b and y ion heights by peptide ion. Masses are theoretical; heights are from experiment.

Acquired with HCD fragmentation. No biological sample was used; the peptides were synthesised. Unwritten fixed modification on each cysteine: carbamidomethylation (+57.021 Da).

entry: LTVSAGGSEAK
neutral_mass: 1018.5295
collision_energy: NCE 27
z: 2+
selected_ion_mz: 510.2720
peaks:
'147.113','9.8' [y1] '215.139','49.7' [b2] '218.150','3.3' [y2] '401.239','3.4' [b4] '403.206','13.3' [y9^2]
'453.730','4.4' [y10^2] '491.246','5.4' [y5] '548.267','37.0' [y6] '619.305','33.6' [y7] '706.337','100.0' [y8]
'805.405','82.4' [y9] '906.453','20.5' [y10]
//

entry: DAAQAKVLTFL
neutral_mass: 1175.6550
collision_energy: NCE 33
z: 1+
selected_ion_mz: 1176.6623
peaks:
'187.071','16.3' [b2] '258.108','29.8' [b3] '279.170','3.2' [y2] '380.218','1.0' [y3] '386.167','54.6' [b4]
'457.204','80.7' [b5] '585.299','17.6' [b6] '684.367','100.0' [b7] '720.465','11.1' [y6] '791.503','4.7' [y7]
'797.452','36.4' [b8] '898.499','10.6' [b9] '919.561','0.8' [y8] '990.598','1.2' [y9] '1045.568','5.2' [b10]
'1061.635','0.9' [y10]
//

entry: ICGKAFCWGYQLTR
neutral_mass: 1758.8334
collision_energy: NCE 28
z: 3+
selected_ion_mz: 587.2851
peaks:
'175.119','8.3' [y1] '259.158','1.2' [y4^2] '274.122','16.5' [b2] '276.167','7.8' [y2] '331.143','0.7' [b3]
'339.176','0.5' [b6^2] '340.690','4.6' [y5^2] '369.201','0.8' [y6^2] '389.251','17.7' [y3] '419.191','5.5' [b7^2]
'459.238','0.8' [b4] '462.240','3.3' [y7^2] '512.231','3.1' [b8^2] '517.309','30.2' [y4] '530.276','2.1' [b5]
'540.741','4.0' [b9^2] '542.256','2.9' [y8^2] '615.790','0.7' [y9^2] '622.273','1.9' [b10^2] '677.344','4.0' [b6]
'680.373','23.2' [y5] '715.356','4.3' [y11^2] '737.394','59.8' [y6] '742.844','0.6' [b12^2] '743.867','65.0' [y12^2]
'823.882','100.0' [y13^2] '837.375','10.2' [b7] '923.473','21.4' [y7] '1023.454','1.8' [b8] '1080.475','4.0' [b9]
'1083.504','8.5' [y8] '1230.572','6.8' [y9] '1243.539','1.2' [b10] '1301.609','7.0' [y10] '1371.597','0.6' [b11]
//

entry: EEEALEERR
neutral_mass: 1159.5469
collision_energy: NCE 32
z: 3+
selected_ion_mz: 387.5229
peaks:
'166.114','16.5' [y2^2] '175.119','85.4' [y1] '230.635','33.7' [y3^2] '295.156','22.0' [y4^2] '351.698','33.3' [y5^2]
'387.217','100.0' [y6^2] '451.738','69.9' [y7^2] '516.259','11.0' [y8^2]
//

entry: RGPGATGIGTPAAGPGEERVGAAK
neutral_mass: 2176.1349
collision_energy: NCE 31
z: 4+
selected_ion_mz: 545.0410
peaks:
'147.113','13.2' [y1] '218.150','3.1' [y2] '299.159','4.1' [b7^2] '355.701','3.4' [b8^2] '365.714','3.0' [y7^2]
'384.212','6.0' [b9^2] '434.735','7.7' [b10^2] '437.233','63.7' [y14^3] '439.241','7.6' [b5] '483.262','6.8' [b11^2]
'507.272','13.1' [y10^2] '535.783','24.8' [y11^2] '540.289','8.5' [b6] '571.302','33.9' [y12^2] '597.310','49.4' [b7]
'606.820','25.7' [y13^2] '631.336','3.2' [b15^2] '655.345','100.0' [y22^3] '655.347','100.0' [y14^2] '705.870','4.6' [y15^2]
'710.394','23.2' [b8] '734.381','14.2' [y16^2] '767.416','25.2' [b9] '819.434','4.9' [y18^2] '859.463','4.0' [y8]
'868.464','18.1' [b10] '1013.537','7.0' [y10] '1070.559','5.9' [y11] '1141.596','3.9' [y12]
//

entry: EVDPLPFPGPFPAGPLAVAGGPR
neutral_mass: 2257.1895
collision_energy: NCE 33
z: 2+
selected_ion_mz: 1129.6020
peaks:
'175.119','1.6' [y1] '229.118','1.1' [b2] '272.172','1.7' [y2] '344.145','5.3' [b3] '386.215','4.5' [y4]
'441.198','15.3' [b4] '457.252','7.1' [y5] '531.806','8.8' [y12^2] '554.282','7.7' [b5] '556.320','4.2' [y6]
'605.341','1.4' [y13^2] '627.357','2.8' [y7] '651.335','4.7' [b6] '653.867','5.3' [y14^2] '682.378','9.1' [y15^2]
'730.904','100.0' [y16^2] '798.403','7.2' [b7] '804.438','8.3' [y17^2] '837.494','6.4' [y9] '852.965','15.5' [y18^2]
'894.516','12.3' [y10] '909.507','3.8' [y19^2] '958.033','2.9' [y20^2] '965.553','5.5' [y11] '1062.605','45.6' [y12]
'1209.674','5.1' [y13] '1306.727','13.5' [y14] '1363.748','15.9' [y15] '1460.801','67.9' [y16] '1607.869','9.7' [y17]
'1704.922','21.5' [y18]
//

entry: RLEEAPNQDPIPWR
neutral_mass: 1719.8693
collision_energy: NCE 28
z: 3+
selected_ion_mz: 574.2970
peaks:
'175.119','3.9' [y1] '229.629','7.0' [y3^2] '270.192','1.2' [b2] '300.161','1.7' [b5^2] '334.698','14.7' [y5^2]
'348.687','2.9' [b6^2] '361.198','1.7' [y2] '392.211','1.5' [y6^2] '399.235','2.9' [b3] '405.709','4.0' [b7^2]
'458.251','43.5' [y3] '469.738','9.3' [b8^2] '513.262','0.6' [y8^2] '527.252','5.7' [b9^2] '528.278','15.3' [b4]
'561.788','6.5' [y9^2] '571.335','10.0' [y4] '575.778','3.6' [b10^2] '597.307','0.7' [y10^2] '599.315','86.5' [b5]
'668.388','100.0' [y5] '696.367','1.4' [b6] '783.415','14.3' [y6] '810.410','15.3' [b7] '911.473','4.4' [y7]
'938.469','3.2' [b8] '1025.516','2.0' [y8] '1053.496','16.0' [b9] '1122.569','0.6' [y9] '1263.633','1.4' [b11]
//

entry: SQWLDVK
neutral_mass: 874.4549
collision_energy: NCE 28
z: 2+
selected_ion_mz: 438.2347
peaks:
'147.113','12.1' [y1] '216.098','50.7' [b2] '246.181','44.0' [y2] '330.689','0.7' [y5^2] '361.208','17.8' [y3]
'394.719','1.2' [y6^2] '402.177','5.7' [b3] '474.292','18.1' [y4] '515.261','1.7' [b4] '630.288','1.0' [b5]
'660.372','100.0' [y5] '788.430','1.0' [y6]
//

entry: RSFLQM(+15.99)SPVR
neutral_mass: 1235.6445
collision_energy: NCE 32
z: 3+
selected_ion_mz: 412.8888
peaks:
'175.119','35.9' [y1] '186.124','13.6' [y3^2] '229.640','1.4' [y4^2] '244.140','9.0' [b2] '252.650','5.1' [b4^2]
'274.187','11.9' [y2] '316.679','2.4' [b5^2] '371.240','57.6' [y3] '390.197','0.8' [b6^2] '391.209','100.0' [b3]
'458.272','58.2' [y4] '504.293','77.4' [b4] '605.308','23.1' [y5] '632.352','37.5' [b5] '779.387','1.7' [b6]
//